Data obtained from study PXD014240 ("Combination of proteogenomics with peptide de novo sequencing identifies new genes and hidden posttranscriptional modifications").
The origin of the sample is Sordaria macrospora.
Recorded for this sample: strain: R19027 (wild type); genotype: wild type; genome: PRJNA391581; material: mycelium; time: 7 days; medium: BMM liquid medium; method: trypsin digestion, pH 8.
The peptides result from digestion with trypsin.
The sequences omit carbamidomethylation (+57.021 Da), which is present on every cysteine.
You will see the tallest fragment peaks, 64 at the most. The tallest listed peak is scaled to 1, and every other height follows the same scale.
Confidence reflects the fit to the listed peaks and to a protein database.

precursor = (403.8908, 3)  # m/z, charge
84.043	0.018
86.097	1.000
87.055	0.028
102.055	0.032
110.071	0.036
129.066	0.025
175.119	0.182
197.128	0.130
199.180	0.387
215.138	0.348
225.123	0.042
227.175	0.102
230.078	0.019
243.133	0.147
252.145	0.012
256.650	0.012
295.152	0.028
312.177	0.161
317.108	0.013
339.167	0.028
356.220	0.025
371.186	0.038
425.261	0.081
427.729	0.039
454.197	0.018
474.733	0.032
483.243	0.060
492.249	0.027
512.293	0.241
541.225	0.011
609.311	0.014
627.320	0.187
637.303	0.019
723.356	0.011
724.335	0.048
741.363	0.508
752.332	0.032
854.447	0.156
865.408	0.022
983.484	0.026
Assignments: Imm-E-H2O at 84.043; Imm-L/I at 86.097; Imm-N at 87.055; Imm-E at 102.055; Imm-H at 110.071; y1 at 175.119; a2 at 199.180; internal LE-CO at 215.138; internal LE-H2O at 225.123; b2 at 227.175; internal ND at 230.078; internal LE at 243.133; y4^2+ at 256.650; y2-NH3 at 295.152; y2 at 312.177; internal NDS at 317.108; b3 at 356.220; y6^2+ at 371.186; y3 at 425.261; y7^2+ at 427.729; y8-H2O^2+ at 483.243; y8^2+ at 492.249; y4 at 512.293; y5-H2O at 609.311; y5 at 627.320; y6-H2O at 723.356; y6-NH3 at 724.335; y6 at 741.363; y7 at 854.447; y8 at 983.484
Interpretation: LLEINDSIHR
Conf.: very high, 99%
Explained intensity: 92%
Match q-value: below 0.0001
From protein: Uncharacterized protein (SMACR_06414, A0A8S8ZIA6)
Position in protein: 303-312
Observed mass: 1208.651 Da
Residues whose order the peaks leave open: none